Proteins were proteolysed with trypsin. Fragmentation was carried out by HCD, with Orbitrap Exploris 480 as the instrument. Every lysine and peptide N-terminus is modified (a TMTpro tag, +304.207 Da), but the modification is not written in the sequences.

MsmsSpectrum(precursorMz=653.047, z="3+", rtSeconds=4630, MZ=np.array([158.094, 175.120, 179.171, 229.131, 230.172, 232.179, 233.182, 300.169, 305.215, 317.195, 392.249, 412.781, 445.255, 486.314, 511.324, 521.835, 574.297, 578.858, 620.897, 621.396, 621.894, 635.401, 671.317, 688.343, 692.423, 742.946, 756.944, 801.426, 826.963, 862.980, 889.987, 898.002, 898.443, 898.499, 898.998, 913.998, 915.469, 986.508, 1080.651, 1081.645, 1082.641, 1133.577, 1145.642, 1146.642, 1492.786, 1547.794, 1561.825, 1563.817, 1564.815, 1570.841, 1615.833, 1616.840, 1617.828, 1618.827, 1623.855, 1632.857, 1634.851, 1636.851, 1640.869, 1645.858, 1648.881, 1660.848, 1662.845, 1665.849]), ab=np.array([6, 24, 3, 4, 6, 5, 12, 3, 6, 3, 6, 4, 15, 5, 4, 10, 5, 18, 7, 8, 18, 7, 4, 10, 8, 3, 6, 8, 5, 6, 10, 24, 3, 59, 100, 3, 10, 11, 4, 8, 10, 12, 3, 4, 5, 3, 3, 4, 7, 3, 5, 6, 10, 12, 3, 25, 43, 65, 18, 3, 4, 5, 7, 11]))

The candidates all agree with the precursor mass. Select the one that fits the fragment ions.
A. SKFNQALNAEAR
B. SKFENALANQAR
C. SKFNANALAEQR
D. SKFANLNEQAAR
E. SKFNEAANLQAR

D = SKFANLNEQAAR.

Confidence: 0.99
Fragment annotation:
175.120 → y(1)
578.858 → b(5)++
445.255 → y(4)
1133.577 → y(10)
986.508 → y(9)
521.835 → b(4)++
915.469 → y(8)
688.343 → y(6)
692.423 → b(7)++
801.426 → y(7)
635.401 → b(6)++
158.094 → y(1)-NH3
756.944 → b(8)++
392.249 → b(1)
305.215 → tag ion
574.297 → y(5)
486.314 → b(3)++
229.131 → y(2)-NH3
412.781 → b(2)++
671.317 → y(6)-NH3
317.195 → y(3)
300.169 → y(3)-NH3
898.443 → y(8)-NH3